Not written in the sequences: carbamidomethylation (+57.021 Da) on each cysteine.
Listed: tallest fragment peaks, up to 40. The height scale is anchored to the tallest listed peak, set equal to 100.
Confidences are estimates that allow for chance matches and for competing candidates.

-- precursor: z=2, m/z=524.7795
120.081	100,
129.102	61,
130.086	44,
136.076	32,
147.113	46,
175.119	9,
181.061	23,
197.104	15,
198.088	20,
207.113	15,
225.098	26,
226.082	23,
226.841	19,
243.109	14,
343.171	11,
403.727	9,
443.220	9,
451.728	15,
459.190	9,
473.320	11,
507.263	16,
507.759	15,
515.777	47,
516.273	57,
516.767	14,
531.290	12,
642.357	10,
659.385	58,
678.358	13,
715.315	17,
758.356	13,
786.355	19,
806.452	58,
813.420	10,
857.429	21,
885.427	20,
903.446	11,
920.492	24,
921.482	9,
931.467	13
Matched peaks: 147.113: y1 +K | 473.320: y4 +RAV | 659.385: y6 +GE | 806.452: y7 +F | 403.727: y7^2 | 920.492: y8 +N | 243.109: b2 +QN | 451.728: b8^2 | 129.102: y1-H2O | 130.086: y1-NH3 | 642.357: y6-NH3 | 225.098: b2-H2O | 226.082: b2-NH3 | 715.315: b6-NH3 | 786.355: b7-NH3 | 885.427: b8-NH3 | 515.777: prec-H2O^2 | 516.273: prec-NH3^2 | 343.171: internal-GER | 120.081: imm. F
Proposed peptides:
1. QNFGERAVK (prob. 0.99)
Molecular formula: C45H73N15O14 | Monoisotopic mass: 1047.5461 Da | Precursor error: -1.6 ppm | Intensity explained: 69% | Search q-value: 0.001 | From protein: Albumin (ALB, P35747) | Taxon: Equus caballus | Observed mass: 1047.544 Da | Specificity: one end was not made by the enzyme | Order not shown by the fragments: G4-E5, R6-V8

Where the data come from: The analysed material came from Equus caballus. Recorded for this sample: health: non-pregnant; time: day 14 post-ovulation. Protease used: trypsin. The experiment used HCD for fragmentation.